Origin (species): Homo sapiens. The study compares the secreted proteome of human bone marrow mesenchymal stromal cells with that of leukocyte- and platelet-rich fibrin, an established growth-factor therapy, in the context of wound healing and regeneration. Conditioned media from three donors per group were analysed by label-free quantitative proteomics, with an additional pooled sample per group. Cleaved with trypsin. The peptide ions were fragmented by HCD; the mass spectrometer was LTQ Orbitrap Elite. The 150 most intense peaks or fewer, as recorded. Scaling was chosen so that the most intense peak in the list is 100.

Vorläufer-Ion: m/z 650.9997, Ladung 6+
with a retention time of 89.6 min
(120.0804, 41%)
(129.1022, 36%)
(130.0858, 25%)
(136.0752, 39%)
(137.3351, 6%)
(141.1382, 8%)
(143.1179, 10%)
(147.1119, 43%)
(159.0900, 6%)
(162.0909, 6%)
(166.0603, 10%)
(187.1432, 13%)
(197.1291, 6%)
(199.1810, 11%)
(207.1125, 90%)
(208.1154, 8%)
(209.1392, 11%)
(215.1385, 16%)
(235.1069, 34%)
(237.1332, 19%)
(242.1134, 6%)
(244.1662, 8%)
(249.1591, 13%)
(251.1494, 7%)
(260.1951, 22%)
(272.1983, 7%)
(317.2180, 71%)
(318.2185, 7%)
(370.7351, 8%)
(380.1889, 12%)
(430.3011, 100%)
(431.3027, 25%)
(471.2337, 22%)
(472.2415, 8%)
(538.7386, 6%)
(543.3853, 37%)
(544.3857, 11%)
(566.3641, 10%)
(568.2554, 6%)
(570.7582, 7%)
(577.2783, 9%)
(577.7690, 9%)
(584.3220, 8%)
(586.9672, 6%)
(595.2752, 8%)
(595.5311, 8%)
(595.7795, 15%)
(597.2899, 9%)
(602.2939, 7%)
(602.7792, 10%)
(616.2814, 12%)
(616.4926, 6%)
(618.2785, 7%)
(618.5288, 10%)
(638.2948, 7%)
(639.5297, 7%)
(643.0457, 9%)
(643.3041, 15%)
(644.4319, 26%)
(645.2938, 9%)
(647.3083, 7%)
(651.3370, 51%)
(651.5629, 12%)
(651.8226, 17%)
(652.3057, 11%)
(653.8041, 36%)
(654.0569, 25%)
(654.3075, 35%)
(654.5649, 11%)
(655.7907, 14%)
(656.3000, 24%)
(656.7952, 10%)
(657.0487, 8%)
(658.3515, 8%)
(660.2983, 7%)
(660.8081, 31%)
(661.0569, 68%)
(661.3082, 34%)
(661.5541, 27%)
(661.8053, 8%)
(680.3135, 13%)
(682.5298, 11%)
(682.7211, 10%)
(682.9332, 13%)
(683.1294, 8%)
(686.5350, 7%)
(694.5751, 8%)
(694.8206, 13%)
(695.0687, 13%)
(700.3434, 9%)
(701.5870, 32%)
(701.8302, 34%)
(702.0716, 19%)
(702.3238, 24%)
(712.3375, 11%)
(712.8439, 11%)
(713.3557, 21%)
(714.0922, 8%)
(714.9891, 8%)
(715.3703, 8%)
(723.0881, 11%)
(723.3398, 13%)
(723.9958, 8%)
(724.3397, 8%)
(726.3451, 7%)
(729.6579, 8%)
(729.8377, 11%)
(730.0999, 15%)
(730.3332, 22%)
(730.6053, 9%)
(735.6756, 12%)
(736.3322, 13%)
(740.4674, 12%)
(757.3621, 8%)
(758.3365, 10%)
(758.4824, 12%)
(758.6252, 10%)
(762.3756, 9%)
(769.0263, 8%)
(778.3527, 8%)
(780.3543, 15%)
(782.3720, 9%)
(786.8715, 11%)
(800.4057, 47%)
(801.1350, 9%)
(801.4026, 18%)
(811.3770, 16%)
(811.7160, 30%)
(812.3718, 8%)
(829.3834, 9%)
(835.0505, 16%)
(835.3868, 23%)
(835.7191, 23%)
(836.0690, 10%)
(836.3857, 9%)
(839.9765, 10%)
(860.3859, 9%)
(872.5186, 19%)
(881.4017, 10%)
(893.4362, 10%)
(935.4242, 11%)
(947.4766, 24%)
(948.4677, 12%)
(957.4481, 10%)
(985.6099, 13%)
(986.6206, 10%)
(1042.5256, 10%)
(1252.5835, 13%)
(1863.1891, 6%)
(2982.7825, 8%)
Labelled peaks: 147.11 [y1], 260.20 [y2], 317.22 [y3], 430.30 [y4], 543.39 [y5], 272.20 [y5^2+], 644.43 [y6], 758.48 [y8], 872.52 [y9], 985.61 [y10], 235.11 [b2], 471.23 [b4], 584.32 [b5], 713.36 [b6], 957.45 [b8], 655.79 [b11^2+], 712.34 [b12^2+], 735.68 [b19^3+], 811.38 [b21^3+], 835.05 [b22^3+], 129.10 [y1-H2O], 130.09 [y1-NH3], 740.47 [y8-H2O], 370.74 [y8-H2O^2+], 839.98 [y16-H2O^2+], 860.39 [b15-H2O^2+], 207.11 [a2], 187.14 [TL-CO internal], 197.13 [TL-H2O internal], 209.14 [VH-CO internal], 215.14 [TL internal], 237.13 [VH internal], 251.15 [HL internal], 380.19 [HLE internal], 120.08 [F immonium], 136.08 [Y immonium], 208.12 [a2 iso1], 318.22 [y3 iso1], 431.30 [y4 iso1], 472.24 [b4 iso1], 544.39 [y5 iso1], 712.84 [b12^2+ iso1], 811.72 [b21^3+ iso1], 835.39 [b22^3+ iso1], 835.72 [b22^3+ iso2], 986.62 [y10 iso1]
Putative IDs:
1. SFVHLEPM(+15.99)SHELPC(+57.02)GHTQTVQAHYILNGGTLLGLK: very high
Modifications: oxidation on M8 and carbamidomethylation on C14; Formula: C173H270N48O51S2; Calculated mass: 3899.9451 Da; Intensity explained: 43%; Bonds covered: 19 of 34; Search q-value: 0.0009; Protein match: Alpha-2-macroglobulin (A2M, P01023); Location: 457-491; Precursor neutral mass: 3899.955 Da